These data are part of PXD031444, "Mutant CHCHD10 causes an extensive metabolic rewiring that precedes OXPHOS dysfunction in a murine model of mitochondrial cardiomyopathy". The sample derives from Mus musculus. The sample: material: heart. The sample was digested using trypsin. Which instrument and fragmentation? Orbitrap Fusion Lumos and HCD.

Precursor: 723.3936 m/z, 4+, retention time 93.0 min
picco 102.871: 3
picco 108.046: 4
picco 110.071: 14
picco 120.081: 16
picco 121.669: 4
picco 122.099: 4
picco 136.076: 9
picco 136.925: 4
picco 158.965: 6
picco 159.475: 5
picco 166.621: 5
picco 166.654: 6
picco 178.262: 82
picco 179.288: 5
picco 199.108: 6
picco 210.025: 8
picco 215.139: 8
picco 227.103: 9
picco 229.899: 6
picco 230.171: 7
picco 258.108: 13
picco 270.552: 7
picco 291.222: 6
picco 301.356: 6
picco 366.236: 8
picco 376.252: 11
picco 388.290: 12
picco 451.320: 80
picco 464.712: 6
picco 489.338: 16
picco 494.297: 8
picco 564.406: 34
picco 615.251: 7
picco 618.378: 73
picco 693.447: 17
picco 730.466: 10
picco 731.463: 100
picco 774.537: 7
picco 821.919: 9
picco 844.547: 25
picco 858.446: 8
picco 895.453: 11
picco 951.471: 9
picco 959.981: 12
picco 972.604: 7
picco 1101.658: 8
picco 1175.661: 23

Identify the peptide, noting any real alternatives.
(+304.21)-AIELLQEFSDQHPENAAEIK(+304.21) (near certain, 99%)

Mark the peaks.
110.071: imm. H
120.081: imm. F
199.108: PE-28 internal
227.103: PE internal
258.108: QE internal
376.252: b1
451.320: y1
489.338: b2
564.406: y2
618.378: b3
693.447: y3
731.463: b4
821.919: y12(2+)
844.547: b5
858.446: b12(2+)
895.453: y13(2+)
951.471: y14-17(2+)
959.981: y14(2+)
972.604: b6
1101.658: b7
1175.661: y8

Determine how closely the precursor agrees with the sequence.
theoretical_mz=723.3915; error=+2.9 ppm.

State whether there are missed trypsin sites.
The peptide contains none.